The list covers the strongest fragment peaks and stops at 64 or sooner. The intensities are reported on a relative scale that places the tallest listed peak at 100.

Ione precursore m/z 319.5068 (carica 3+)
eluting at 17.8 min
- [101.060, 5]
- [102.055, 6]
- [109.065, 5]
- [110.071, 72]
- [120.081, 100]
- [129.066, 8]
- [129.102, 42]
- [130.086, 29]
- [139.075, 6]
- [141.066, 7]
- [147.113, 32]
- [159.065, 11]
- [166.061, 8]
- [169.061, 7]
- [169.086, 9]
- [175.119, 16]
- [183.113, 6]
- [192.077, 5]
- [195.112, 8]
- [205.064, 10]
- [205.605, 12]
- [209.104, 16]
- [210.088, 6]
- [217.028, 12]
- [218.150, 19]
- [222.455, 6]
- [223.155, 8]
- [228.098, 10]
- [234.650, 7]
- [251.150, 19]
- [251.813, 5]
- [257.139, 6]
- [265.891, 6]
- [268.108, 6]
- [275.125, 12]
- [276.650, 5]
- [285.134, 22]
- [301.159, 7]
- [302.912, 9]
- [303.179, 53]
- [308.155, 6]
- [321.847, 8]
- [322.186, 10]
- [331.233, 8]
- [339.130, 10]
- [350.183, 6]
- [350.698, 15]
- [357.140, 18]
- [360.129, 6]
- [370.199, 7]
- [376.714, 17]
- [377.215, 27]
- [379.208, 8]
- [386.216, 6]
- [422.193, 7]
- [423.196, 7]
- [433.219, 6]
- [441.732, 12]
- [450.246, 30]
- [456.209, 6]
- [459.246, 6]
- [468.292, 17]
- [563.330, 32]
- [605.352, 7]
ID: GQAHLFGAR - 0.99
Mass error: -0.2 ppm
Intensity explained: 39%
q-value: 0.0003
Order not shown by the fragments: G1-Q2, G7-A8
Peak annotations: imm(H) 110.071; imm(F) 120.081; b2-NH3 169.061; y1 175.119; y3 303.179; internal AHL 322.186; y6++ 350.698; y7++ 386.216; y4-NH3 433.219; y8-NH3++ 441.732; y4 450.246; y5 563.330

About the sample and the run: The protease here was trypsin. Precursors were fragmented using HCD; instrument: Orbitrap Exploris 480.